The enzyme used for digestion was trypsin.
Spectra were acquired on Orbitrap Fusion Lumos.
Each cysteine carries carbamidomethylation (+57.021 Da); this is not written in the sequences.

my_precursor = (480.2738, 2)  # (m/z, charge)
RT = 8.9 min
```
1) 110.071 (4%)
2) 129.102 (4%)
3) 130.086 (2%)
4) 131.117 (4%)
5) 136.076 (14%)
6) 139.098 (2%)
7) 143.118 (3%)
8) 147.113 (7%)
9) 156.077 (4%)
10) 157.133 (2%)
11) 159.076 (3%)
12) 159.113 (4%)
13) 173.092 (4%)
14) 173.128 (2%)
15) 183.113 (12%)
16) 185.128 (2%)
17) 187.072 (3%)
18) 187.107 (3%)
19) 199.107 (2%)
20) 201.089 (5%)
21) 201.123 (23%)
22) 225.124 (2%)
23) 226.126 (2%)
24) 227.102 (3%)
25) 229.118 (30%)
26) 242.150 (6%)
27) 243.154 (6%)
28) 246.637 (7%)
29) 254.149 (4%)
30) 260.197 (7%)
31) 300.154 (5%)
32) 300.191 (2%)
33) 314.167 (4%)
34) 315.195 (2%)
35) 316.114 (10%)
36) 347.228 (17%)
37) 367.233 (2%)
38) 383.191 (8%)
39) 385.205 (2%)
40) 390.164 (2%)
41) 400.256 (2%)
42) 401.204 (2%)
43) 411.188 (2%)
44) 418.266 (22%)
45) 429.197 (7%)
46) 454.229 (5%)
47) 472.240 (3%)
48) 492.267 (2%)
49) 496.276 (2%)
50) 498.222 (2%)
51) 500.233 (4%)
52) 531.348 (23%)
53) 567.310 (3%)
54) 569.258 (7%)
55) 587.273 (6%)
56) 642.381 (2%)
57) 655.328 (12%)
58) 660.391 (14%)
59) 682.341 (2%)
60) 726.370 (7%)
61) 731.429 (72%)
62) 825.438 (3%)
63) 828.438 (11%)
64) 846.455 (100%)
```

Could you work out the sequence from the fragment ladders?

Precursor record: m/z 480.2738 | charge 2+ | neutral mass 958.533 Da.

y series | from C-terminus | start H2O + H+ (19.018):
y1 147.113: +128.095 = K
y2 260.197: +113.084 = L/I
y3 347.228: +87.031 = S
y4 418.266: +71.038 = A
y5 531.348: +113.082 = L/I
y6 660.391: +129.043 = E
y7 731.429: +71.038 = A
y8 846.455: +115.026 = D
Spacing between the final y ion and MH+: 113.09 = L/I

b fragments, read from the N-terminus, starting with one proton (1.007):
b2 229.118: +228.111 = possibly D + L/I, or E + V, or M + P (order not shown)
b3 300.154: +71.036 = A
b4 429.197: +129.043 = E

The matching peptide is IDAEIASLK; 958.534 Da is its calculated mass. The masses do not tell L from I, so that choice is not read from the ladders.

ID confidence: 99%
Fragment annotation: 129.102 y1-H2O, 130.086 y1-NH3, 147.113 y1, 157.133 internal IA-CO, 159.076 internal AS, 185.128 internal IA, 187.072 internal DA, 201.123 a2, 229.118 b2, 260.197 y2, 300.154 b3, 316.114 internal DAE, 347.228 y3, 385.205 internal AEIA, 400.256 y4-H2O, 401.204 a4, 411.188 b4-H2O, 418.266 y4, 429.197 b4, 531.348 y5, 642.381 y6-H2O, 660.391 y6, 682.341 b7-H2O, 731.429 y7, 828.438 y8-H2O, 846.455 y8